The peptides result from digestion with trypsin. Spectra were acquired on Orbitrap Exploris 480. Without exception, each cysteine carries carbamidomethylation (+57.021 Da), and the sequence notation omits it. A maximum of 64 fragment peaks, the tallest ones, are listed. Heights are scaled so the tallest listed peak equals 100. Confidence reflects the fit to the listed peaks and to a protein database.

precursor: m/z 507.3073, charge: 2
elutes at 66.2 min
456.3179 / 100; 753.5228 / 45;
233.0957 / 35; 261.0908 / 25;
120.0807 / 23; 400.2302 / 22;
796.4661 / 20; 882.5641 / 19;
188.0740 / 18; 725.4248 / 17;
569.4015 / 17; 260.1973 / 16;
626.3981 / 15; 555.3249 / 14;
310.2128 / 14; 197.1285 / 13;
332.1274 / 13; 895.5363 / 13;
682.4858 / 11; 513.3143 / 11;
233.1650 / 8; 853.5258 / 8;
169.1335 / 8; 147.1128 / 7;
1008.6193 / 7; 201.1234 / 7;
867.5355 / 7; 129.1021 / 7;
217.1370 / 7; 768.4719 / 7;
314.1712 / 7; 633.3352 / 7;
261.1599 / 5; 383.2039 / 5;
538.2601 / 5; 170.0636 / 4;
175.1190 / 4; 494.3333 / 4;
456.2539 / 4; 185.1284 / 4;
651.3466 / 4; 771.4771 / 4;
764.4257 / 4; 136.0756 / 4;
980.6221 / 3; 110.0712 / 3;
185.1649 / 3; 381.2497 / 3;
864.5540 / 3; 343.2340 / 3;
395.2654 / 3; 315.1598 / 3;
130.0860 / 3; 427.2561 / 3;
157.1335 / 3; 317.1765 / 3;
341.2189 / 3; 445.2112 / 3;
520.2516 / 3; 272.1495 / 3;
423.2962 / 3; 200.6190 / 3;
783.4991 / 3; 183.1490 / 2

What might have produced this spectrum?
- MEALIPVLK (confident)

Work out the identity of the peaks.
y1-H2O+: 129.1021
y1-NH3+: 130.0860
y1+: 147.1128
internal AL-CO: 157.1335
internal PV-CO: 169.1335
internal AL: 185.1284
internal PV: 197.1285
a2+: 233.0957
y2+: 260.1973
b2+: 261.0908
internal IPV: 310.2128
internal EAL: 314.1712
b3+: 332.1274
internal ALIP: 395.2654
internal LIPV: 423.2962
internal EALI: 427.2561
b4+: 445.2112
y4+: 456.3179
y5+: 569.4015
y6+: 682.4858
y7+: 753.5228
y8-H2O+: 864.5540
y8+: 882.5641
Likely interfering peptide: RADLVIGAVLIPGAR (3+), giving y1+ 175.1190, y4+ 400.2302, b4+ 456.2539, y5+ 513.3143, b5+ 555.3249, y6+ 626.3981, b8+ 796.4661, y9+ 853.5258, b9+ 895.5363, b10+ 1008.6193